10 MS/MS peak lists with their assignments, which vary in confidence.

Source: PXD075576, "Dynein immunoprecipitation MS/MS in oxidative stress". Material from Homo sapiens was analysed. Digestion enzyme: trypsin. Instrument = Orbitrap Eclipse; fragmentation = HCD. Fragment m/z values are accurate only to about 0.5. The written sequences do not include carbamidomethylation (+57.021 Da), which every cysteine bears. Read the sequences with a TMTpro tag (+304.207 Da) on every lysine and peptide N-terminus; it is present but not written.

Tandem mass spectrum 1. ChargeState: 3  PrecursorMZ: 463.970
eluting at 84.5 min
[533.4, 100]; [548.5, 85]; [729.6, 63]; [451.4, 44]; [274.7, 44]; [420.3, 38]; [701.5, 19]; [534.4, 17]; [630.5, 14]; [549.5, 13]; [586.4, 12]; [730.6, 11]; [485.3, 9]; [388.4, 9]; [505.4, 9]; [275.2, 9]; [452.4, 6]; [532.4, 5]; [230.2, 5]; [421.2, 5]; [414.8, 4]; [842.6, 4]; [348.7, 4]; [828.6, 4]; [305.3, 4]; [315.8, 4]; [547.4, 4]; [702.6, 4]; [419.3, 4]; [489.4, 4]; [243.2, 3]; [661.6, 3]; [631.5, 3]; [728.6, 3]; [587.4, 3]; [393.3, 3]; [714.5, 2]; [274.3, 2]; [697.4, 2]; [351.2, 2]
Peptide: DIPVLPK
Certainty: very high
Intensity explained: 82%
Organism: Homo sapiens
Order taken from the database: none
Ions assigned:
- y1, 451.4
- y2, 548.5
- y2^2, 274.7
- y3, 661.6
- b1, 420.3
- b2, 533.4
- b3, 630.5
- b4, 729.6
- b5, 842.6
- a2, 505.4
- a4, 701.5
- b1 isotope, 421.2
- y1 isotope, 452.4
- b2 isotope, 534.4
- y2 isotope, 549.5
- b3 isotope, 631.5
- b4 isotope, 730.6

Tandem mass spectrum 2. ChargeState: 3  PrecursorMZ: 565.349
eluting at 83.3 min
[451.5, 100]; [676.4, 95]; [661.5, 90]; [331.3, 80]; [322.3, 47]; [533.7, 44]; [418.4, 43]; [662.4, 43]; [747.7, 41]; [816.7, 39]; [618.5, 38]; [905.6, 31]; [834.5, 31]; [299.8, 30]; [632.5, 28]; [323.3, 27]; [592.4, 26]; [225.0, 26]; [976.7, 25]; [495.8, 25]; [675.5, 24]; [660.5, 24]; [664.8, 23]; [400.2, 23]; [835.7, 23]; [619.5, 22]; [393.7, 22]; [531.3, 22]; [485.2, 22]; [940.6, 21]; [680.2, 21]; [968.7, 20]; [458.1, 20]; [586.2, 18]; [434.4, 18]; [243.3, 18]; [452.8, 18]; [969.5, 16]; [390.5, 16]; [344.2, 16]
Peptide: LLSESAQPLK
Certainty: high
Intensity explained: 36%
Organism: Homo sapiens
Order taken from the database: E4-S5, P8-L9
Ions assigned:
- y1, 451.5
- y3, 661.5
- y3^2, 331.3
- b1, 418.4
- b2, 531.3
- b3, 618.5
- b5, 834.5
- b6, 905.6
- y3 isotope, 662.4

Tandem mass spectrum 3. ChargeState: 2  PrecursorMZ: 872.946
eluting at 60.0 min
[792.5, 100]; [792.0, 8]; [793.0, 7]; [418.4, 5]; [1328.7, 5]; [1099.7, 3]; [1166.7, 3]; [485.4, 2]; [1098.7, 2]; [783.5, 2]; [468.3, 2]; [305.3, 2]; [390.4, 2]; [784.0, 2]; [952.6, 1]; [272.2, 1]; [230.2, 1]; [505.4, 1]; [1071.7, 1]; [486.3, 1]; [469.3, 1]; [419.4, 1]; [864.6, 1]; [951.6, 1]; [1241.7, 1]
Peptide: ASDSQEDQEK
Certainty: very low
Ions assigned: none made

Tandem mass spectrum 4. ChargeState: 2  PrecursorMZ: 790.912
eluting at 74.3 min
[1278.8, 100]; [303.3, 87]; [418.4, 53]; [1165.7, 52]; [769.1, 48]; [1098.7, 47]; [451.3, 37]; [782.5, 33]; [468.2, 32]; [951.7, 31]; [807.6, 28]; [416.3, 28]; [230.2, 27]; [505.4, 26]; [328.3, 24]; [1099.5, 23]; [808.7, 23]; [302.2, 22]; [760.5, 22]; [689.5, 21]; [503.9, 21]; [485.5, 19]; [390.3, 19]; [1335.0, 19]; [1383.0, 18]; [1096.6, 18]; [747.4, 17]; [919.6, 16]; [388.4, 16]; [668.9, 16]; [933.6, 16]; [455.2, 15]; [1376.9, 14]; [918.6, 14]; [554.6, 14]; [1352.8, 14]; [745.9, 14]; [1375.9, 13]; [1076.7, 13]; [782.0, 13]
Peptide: unidentified

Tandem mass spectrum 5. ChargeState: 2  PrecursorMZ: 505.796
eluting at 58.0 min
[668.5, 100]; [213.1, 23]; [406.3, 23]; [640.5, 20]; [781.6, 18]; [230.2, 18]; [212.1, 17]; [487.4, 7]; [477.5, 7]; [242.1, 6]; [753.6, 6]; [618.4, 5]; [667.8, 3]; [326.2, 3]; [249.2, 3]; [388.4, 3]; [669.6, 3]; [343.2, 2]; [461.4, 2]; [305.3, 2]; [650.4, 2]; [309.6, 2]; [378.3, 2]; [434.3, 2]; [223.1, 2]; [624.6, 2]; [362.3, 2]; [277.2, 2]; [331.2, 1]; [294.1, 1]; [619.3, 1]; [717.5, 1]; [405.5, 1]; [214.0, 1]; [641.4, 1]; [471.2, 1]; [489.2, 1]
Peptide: not identified

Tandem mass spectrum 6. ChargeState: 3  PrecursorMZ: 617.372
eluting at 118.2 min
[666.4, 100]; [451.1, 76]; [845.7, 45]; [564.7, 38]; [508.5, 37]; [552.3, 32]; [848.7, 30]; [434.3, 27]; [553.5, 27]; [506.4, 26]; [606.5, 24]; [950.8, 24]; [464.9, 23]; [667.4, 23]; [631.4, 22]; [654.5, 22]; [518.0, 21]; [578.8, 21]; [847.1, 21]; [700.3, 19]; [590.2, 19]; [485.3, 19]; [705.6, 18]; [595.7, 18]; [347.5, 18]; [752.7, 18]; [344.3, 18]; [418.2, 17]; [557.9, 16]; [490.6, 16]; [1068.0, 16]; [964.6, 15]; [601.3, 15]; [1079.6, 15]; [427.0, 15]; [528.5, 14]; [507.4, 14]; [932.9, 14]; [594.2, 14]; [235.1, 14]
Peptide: TFIPHLESLGK
Certainty: very low
Ions assigned:
- y2, 508.5
- y6, 950.8
- b3, 666.4
- b5^2, 451.1
- b10^2, 700.3
- b8-18^2, 606.5
- b3 isotope, 667.4

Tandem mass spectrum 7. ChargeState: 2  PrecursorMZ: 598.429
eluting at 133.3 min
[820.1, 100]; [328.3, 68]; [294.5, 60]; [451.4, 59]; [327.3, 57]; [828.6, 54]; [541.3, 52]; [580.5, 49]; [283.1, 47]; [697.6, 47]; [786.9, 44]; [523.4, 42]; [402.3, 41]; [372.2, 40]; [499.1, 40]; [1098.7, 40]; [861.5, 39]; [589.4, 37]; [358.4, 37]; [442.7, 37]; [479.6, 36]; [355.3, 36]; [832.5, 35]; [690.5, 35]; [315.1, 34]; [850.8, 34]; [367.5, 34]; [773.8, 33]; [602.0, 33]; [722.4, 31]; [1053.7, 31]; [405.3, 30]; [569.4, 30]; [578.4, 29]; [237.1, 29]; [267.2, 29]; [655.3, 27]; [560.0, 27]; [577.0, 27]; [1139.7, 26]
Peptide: unknown

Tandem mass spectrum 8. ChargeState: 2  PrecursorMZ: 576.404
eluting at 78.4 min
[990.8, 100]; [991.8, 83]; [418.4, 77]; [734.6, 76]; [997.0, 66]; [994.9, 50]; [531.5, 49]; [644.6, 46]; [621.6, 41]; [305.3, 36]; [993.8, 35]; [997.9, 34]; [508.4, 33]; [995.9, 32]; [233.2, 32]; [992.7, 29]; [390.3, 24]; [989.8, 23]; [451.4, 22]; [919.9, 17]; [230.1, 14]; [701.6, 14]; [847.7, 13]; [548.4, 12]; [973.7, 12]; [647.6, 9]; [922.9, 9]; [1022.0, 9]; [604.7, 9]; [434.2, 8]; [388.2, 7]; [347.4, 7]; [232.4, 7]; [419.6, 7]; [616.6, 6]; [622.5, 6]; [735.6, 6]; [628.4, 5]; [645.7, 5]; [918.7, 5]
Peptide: no peptide assigned

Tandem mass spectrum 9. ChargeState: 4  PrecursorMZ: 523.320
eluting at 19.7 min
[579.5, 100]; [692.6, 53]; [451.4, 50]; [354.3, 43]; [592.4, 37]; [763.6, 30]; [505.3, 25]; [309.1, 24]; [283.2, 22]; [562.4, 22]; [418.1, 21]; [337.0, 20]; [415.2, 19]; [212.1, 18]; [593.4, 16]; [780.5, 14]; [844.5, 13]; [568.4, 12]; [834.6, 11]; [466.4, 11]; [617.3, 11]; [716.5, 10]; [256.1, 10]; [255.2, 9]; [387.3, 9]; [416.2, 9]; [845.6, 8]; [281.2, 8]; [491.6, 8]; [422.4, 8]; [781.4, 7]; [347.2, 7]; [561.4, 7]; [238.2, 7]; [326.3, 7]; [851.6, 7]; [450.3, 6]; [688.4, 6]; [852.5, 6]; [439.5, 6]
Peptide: no reliable match

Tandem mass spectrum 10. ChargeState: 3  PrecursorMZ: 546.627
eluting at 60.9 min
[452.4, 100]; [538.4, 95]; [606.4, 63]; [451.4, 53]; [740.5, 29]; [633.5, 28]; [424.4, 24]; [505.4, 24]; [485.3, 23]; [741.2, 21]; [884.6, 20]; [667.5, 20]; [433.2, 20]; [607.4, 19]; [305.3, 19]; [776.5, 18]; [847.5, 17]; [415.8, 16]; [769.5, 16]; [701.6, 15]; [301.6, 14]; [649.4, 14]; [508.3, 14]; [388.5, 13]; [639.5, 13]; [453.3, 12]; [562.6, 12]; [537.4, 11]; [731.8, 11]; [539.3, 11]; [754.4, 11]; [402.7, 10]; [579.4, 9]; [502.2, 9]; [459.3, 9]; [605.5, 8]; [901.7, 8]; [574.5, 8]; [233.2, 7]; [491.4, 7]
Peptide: FPGYDSESK
Certainty: high
Intensity explained: 52%
Organism: Homo sapiens
Order taken from the database: P2-G3
Ions assigned:
- y1, 451.4
- y2, 538.4
- y3, 667.5
- y4, 754.4
- b1, 452.4
- b3, 606.4
- b4, 769.5
- b5, 884.6
- a1, 424.4
- b1 isotope, 453.3
- y2 isotope, 539.3
- b3 isotope, 607.4